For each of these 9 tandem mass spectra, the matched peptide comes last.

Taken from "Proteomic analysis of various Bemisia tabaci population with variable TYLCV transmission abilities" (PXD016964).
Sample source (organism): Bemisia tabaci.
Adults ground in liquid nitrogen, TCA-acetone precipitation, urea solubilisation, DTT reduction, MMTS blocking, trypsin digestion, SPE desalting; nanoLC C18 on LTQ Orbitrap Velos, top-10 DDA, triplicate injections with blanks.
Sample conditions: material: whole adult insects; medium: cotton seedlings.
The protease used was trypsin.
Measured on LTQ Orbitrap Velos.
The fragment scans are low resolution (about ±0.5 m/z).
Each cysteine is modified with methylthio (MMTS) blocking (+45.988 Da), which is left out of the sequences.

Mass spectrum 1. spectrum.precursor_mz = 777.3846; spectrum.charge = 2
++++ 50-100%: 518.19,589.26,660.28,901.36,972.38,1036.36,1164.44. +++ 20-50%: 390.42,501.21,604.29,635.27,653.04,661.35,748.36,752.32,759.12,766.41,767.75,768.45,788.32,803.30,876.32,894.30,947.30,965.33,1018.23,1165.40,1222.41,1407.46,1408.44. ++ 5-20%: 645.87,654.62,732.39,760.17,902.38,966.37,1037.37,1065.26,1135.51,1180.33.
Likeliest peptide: TMVSYALQAAQDQK - confident
Explained peaks: 518.19 [y4+], 589.26 [y5+], 660.28 [y6+], 788.32 [y7+], 901.36 [y8+], 972.38 [y9+], 1135.51 [y10+], 1222.41 [y11+], 653.04 [b6+], 766.41 [b7+], 894.30 [b8+], 965.33 [b9+], 1036.36 [b10+], 1164.44 [b11+], 1407.46 [b13+], 501.21 [y4-NH3+], 635.27 [b6-H2O+], 876.32 [b8-H2O+], 947.30 [b9-H2O+], 1018.23 [b10-H2O+], 768.45 [parent-H2O++], 661.35 [y6+ M+1], 902.38 [y8+ M+1], 966.37 [b9+ M+1], 1037.37 [b10+ M+1], 1165.40 [b11+ M+1], 1408.44 [b13+ M+1]

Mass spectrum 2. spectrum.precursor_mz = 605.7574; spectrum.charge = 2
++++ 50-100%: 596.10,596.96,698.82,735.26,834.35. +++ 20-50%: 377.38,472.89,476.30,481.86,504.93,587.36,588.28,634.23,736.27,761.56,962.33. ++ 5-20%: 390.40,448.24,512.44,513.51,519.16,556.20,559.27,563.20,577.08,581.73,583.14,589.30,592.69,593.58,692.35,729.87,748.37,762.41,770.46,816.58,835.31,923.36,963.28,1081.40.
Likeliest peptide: VCQVTDEGDAK - confident
Explained peaks: 390.40 [y4+], 519.16 [y5+], 634.23 [y6+], 735.26 [y7+], 834.35 [y8+], 962.33 [y9+], 481.86 [y9++], 556.20 [y10++], 476.30 [b4+], 577.08 [b5+], 692.35 [b6+], 559.27 [b5-H2O+], 448.24 [a4+], 596.96 [parent-H2O++], 736.27 [y7+ M+1], 835.31 [y8+ M+1], 963.28 [y9+ M+1]

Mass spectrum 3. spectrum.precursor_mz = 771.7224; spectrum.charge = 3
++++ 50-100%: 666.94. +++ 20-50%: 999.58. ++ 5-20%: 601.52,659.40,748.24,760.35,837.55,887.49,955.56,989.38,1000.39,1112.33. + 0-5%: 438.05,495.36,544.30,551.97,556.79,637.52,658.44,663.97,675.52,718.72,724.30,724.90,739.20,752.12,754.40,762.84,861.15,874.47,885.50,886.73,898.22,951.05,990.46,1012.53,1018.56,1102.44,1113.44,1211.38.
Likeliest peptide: AAFNHVEEVDVLDSKDVANLK - probable
Explained peaks: 544.30 [y5+], 874.47 [y8+], 989.38 [y9+], 1102.44 [y10+], 551.97 [y10++], 601.52 [y11++], 837.55 [y15++], 955.56 [y17++], 1012.53 [y18++], 898.22 [b8+], 1112.33 [b10+], 1211.38 [b11+], 885.50 [b16++], 990.46 [y9+ M+1], 1113.44 [b10+ M+1]

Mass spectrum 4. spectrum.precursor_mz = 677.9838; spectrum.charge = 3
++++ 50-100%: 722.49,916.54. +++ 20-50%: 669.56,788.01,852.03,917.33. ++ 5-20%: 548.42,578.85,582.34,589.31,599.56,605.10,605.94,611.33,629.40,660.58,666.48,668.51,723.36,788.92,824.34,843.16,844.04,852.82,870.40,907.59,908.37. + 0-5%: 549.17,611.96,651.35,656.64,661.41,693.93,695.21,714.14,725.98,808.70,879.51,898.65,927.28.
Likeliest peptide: SLEQMGETTKNDM[Oxidation]GAYIK - probable
Explained peaks: 927.28 [y8+], 578.85 [y10++], 693.93 [y12++], 722.49 [y13++], 788.01 [y14++], 852.03 [y15++], 916.54 [y16++], 589.31 [b5+], 907.59 [y16-H2O++], 629.40 [y11++ or b6-NH3+]

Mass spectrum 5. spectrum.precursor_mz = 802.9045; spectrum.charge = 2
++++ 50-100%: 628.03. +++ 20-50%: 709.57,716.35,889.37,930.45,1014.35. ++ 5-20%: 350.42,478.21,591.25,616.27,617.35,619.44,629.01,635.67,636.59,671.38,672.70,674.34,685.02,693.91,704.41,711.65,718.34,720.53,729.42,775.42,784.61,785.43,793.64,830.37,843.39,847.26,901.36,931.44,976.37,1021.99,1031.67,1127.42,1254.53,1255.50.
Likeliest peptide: GNKDTTVNAILQMAE - confident
Explained peaks: 478.21 [y4+], 591.25 [y5+], 704.41 [y6+], 775.42 [y7+], 889.37 [y8+], 716.35 [b7+], 830.37 [b8+], 901.36 [b9+], 1014.35 [b10+], 1127.42 [b11+], 1255.50 [b12+], 628.03 [b12++], 693.91 [b13++], 729.42 [b14++], 793.64 [parent-H2O++]

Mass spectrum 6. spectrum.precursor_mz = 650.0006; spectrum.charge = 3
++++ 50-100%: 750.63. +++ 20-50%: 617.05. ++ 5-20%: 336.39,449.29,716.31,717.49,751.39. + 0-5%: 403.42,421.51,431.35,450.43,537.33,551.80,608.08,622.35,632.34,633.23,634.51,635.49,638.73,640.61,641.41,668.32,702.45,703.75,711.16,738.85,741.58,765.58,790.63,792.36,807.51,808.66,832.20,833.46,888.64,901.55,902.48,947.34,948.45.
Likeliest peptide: GDYIPGIWVDGMDVLAVK - probable
Explained peaks: 947.34 [y9+], 617.05 [y11++], 750.63 [y14++], 888.64 [y16++], 449.29 [b4+], 716.31 [b7+], 901.55 [b17++], 450.43 [b4+ M+1], 948.45 [y9+ M+1]

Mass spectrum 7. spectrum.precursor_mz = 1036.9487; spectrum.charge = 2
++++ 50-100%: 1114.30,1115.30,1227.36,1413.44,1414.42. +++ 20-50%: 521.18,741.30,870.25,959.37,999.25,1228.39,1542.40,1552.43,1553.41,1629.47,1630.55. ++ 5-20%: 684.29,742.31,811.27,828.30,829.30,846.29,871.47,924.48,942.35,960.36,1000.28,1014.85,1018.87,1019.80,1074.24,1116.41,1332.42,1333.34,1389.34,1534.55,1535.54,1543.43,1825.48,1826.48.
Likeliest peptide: SNELSEWLDEEGYSADTK - confident
Explained peaks: 521.18 [y5+], 684.29 [y6+], 741.30 [y7+], 870.25 [y8+], 999.25 [y9+], 1114.30 [y10+], 1227.36 [y11+], 1413.44 [y12+], 1542.40 [y13+], 1629.47 [y14+], 846.29 [b7+], 959.37 [b8+], 1074.24 [b9+], 1332.42 [b11+], 1389.34 [b12+], 1552.43 [b13+], 1825.48 [b16+], 828.30 [b7-H2O+], 942.35 [b8-NH3+], 1534.55 [b13-H2O+], 742.31 [y7+ M+1], 960.36 [b8+ M+1], 1000.28 [y9+ M+1], 1115.30 [y10+ M+1], 1228.39 [y11+ M+1], 1333.34 [b11+ M+1], 1414.42 [y12+ M+1], 1543.43 [y13+ M+1], 1553.41 [b13+ M+1], 1630.55 [y14+ M+1], 1826.48 [b16+ M+1]

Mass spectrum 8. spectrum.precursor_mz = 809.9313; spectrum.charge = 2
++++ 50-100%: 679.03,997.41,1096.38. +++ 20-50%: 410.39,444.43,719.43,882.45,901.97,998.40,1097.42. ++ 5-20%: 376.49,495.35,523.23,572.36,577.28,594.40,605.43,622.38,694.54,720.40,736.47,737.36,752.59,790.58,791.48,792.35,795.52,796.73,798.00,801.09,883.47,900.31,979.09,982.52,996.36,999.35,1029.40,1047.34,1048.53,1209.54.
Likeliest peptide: FDFLVDYFKPLSK - confident
Explained peaks: 444.43 [y4+], 572.36 [y5+], 719.43 [y6+], 882.45 [y7+], 997.41 [y8+], 1096.38 [y9+], 1209.54 [y10+], 605.43 [y10++], 679.03 [y11++], 736.47 [y12++], 523.23 [b4+], 622.38 [b5+], 737.36 [b6+], 900.31 [b7+], 1047.34 [b8+], 1029.40 [b8-H2O+], 495.35 [a4+], 594.40 [a5+], 801.09 [parent-H2O++], 720.40 [y6+ M+1], 883.47 [y7+ M+1], 998.40 [y8+ M+1], 1048.53 [b8+ M+1], 1097.42 [y9+ M+1]

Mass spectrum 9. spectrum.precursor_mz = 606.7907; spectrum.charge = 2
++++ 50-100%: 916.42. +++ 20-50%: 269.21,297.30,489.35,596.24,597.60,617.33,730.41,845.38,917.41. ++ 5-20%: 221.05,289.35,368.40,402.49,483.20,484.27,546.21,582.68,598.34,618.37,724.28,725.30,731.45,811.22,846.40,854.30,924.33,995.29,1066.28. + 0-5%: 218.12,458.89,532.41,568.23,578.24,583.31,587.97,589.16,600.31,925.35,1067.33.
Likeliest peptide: CFADLQSLAAK - confident
Explained peaks: 218.12 [y2+], 289.35 [y3+], 402.49 [y4+], 489.35 [y5+], 617.33 [y6+], 730.41 [y7+], 845.38 [y8+], 916.42 [y9+], 458.89 [y9++], 532.41 [y10++], 297.30 [b2+], 368.40 [b3+], 483.20 [b4+], 596.24 [b5+], 724.28 [b6+], 811.22 [b7+], 924.33 [b8+], 995.29 [b9+], 1066.28 [b10+], 600.31 [y6-NH3+], 578.24 [b5-H2O+], 269.21 [a2+], 568.23 [a5+], 597.60 [parent-H2O++], 618.37 [y6+ M+1], 725.30 [b6+ M+1], 731.45 [y7+ M+1], 846.40 [y8+ M+1], 917.41 [y9+ M+1], 925.35 [b8+ M+1], 1067.33 [b10+ M+1]